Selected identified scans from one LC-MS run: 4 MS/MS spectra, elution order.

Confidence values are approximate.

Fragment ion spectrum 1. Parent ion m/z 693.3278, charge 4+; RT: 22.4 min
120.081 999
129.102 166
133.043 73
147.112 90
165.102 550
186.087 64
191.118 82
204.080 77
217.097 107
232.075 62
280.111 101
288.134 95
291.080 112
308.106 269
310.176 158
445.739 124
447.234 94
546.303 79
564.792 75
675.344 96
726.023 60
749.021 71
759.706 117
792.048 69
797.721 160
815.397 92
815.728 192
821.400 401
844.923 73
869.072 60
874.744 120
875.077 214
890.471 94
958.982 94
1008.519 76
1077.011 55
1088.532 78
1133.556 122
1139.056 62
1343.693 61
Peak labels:
ion	m/z
y(1)	147.112
y(2)	310.176
y(3)	447.234
y(4)	546.303
y(5)	675.344
y(7)	890.471
y(7)^2	445.739
y(10)	1133.556
y(12)	1343.693
y(16)^2	958.982
y(17)^2	1008.519
y(18)^2	1088.532
y(18)^3	726.023
y(19)^2	1139.056
y(19)^3	759.706
y(20)^3	797.721
y(21)^3	821.400
y(22)^3	874.744
b(2)	308.106
y(1)-18	129.102
a(2)	280.111
internal AN	186.087
internal C[+57.0215]A-28	204.080
internal C[+57.0215]A	232.075
imm. F	120.081
imm. C(cam)	133.043
y(22)^3 M+1	875.077
Candidate peptides:
1. FC[+57.0215]ANTC[+57.0215]VEC[+57.0215]RKPIGADSKEVHYK as its M+1 isotope 98%
PTMs: carbamidomethylation on C2, carbamidomethylation on C6 and carbamidomethylation on C9
Explained intensity: 72%
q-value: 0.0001
Organism: Homo sapiens
Residues the ladder does not order: E8-K11, P12-I13, G14-D16, S17-K18

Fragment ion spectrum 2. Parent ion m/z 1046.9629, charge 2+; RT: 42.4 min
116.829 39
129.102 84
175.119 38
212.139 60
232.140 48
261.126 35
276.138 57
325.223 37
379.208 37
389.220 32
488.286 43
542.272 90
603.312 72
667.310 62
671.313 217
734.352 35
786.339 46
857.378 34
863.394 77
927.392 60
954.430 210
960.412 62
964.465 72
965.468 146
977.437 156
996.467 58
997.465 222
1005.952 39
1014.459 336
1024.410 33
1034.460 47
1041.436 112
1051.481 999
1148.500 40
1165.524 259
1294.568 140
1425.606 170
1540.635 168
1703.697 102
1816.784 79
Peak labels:
ion	m/z
y(1)	175.119
y(2)	232.140
y(3)	379.208
y(4)	542.272
y(5)	671.313
y(6)	786.339
y(7)	857.378
y(8)	954.430
y(9)	1051.481
y(10)	1165.524
y(11)	1294.568
y(12)	1425.606
y(13)	1540.635
y(14)	1703.697
y(15)	1816.784
b(2)	276.138
b(3)	389.220
b(5)	667.310
b(7)	927.392
b(8)	1041.436
y(9)-17	1034.460
y(10)-17	1148.500
b(2)-64	212.139
b(3)-64	325.223
b(4)-64	488.286
b(5)-64	603.312
b(6)-64	734.352
b(7)-64	863.394
b(8)-64	977.437
b(8)-17	1024.410
parent-64^2	1014.459
internal M[+15.9949]L	261.126
Candidate peptides:
1. KM[+15.9949]LYDMENPPADEYFGR as its M+1 isotope 99%
PTMs: oxidation on M2
Explained intensity: 84%
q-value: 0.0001
Organism: Homo sapiens
Residues the ladder does not order: K1-M2

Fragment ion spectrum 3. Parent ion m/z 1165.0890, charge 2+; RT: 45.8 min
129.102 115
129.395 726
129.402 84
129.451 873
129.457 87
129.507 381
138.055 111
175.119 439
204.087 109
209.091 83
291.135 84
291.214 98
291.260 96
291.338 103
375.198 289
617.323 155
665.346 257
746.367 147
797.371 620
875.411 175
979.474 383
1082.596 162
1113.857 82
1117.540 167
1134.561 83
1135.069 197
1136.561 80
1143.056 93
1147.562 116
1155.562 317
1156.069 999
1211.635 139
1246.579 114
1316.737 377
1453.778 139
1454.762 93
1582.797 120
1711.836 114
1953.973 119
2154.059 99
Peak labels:
ion	m/z
y(1)	175.119
y(3)	375.198
y(5)	617.323
y(6)	746.367
y(7)	875.411
y(9)	1117.540
y(10)	1246.579
y(16)^2	979.474
b(9)	1082.596
b(10)	1211.635
b(13)	1582.797
b(14)	1711.836
b(16)	1953.973
b(18)	2154.059
parent-17^2	1156.069
Candidate peptides:
1. LKENQARIEELEEELEAER as its M+1 isotope 90%
PTMs: none
Explained intensity: 40%
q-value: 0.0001
Organism: Homo sapiens
Residues the ladder does not order: L1-E3, N4-E9, L11-E12, L15-E16, A17-E18

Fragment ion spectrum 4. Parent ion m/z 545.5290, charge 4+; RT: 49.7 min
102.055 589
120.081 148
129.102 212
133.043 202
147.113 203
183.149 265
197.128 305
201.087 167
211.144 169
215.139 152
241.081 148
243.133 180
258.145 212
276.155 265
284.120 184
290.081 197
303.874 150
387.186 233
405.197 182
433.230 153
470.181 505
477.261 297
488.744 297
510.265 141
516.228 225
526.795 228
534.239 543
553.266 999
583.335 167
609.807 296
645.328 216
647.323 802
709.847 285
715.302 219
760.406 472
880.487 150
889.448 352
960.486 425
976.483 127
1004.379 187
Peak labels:
ion	m/z
y(1)	147.113
y(2)	276.155
y(3)	405.197
y(4)	534.239
y(5)	647.323
y(6)	760.406
y(7)	889.448
y(8)	960.486
b(8)	976.483
b(8)^2	488.744
b(9)^2	553.266
b(10)^2	609.807
b(11)^2	645.328
b(12)^2	709.847
y(1)-18	129.102
y(2)-18	258.145
y(3)-18	387.186
y(4)-18	516.228
internal AE	201.087
internal EL-28	215.139
internal EL	243.133
imm. E	102.055
imm. F	120.081
Candidate peptides:
1. KRFEETGQELAELLEEEK as its M+1 isotope 99%
PTMs: none
Explained intensity: 67%
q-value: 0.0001
Organism: Homo sapiens
Residues the ladder does not order: K1-Q8

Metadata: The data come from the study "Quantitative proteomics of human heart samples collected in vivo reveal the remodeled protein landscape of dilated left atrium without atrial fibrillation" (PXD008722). The biological material was derived from Homo sapiens. Conditions of this sample: material: right atrium biopsy; clinical group: mitral valve regurgitation; fraction: 11. The peptides result from digestion with trypsin. The instrument was Q Exactive, and the fragmentation method was HCD.